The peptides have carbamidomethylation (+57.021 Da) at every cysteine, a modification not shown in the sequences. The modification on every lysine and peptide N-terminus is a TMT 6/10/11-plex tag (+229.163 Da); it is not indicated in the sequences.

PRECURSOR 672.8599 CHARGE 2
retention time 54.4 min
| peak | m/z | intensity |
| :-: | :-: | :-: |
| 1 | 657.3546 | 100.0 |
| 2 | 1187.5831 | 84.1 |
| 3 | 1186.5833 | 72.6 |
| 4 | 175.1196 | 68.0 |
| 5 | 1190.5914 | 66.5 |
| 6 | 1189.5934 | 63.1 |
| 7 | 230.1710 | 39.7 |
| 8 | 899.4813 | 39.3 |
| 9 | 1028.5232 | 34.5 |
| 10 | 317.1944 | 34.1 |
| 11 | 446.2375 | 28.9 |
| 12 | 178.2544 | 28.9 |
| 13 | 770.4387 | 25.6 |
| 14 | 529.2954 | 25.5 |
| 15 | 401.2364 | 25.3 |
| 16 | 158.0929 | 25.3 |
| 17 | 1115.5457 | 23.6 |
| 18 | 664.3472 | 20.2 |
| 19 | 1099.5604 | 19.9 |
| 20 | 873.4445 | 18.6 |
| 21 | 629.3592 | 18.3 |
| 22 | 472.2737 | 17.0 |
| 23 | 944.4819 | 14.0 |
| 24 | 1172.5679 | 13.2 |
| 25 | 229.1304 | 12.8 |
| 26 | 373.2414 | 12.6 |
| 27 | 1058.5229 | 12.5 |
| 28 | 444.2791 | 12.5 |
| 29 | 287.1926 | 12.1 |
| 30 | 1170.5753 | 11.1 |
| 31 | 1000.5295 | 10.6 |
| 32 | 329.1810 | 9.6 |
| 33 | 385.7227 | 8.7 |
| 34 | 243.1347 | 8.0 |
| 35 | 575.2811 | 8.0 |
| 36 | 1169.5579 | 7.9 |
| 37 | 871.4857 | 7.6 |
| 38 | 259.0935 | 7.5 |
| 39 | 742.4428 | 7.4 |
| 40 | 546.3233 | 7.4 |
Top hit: GNAGQIEEAAR [99%]
Share of listed intensity explained: 63%
Source protein: Acetolactate synthase (Dhaf_2482, B8FU96)
Residues: 195-205
Observed mass: 1343.705 Da
Identified fragments:
y1-NH3+ 158.0929
y1+ 175.1196
y2-NH3+ 229.1304
whole tag 230.1710
int IE 243.1347
int EE 259.0935
b1+ 287.1926
y3+ 317.1944
a2+ 373.2414
b2+ 401.2364
a3+ 444.2791
y4+ 446.2375
b3+ 472.2737
b4+ 529.2954
y5+ 575.2811
a5+ 629.3592
b5+ 657.3546
prec-NH3++ 664.3472
a6+ 742.4428
b6+ 770.4387
a7+ 871.4857
y8+ 873.4445
b7+ 899.4813
y9+ 944.4819
a8+ 1000.5295
b8+ 1028.5232
y10+ 1058.5229
b9+ 1099.5604

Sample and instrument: Derived from Desulfitobacterium hafniense DCB-2. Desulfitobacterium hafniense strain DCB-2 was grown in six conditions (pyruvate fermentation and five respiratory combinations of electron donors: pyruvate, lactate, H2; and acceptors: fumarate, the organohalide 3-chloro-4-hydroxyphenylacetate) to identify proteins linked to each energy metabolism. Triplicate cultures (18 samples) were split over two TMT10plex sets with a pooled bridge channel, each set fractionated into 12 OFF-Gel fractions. Sample conditions: strain: DCB-2; material: cells; extract: OFF-Gel peptide fraction; fraction: 01. The protease here was trypsin. These are HCD spectra acquired on Orbitrap Fusion Lumos.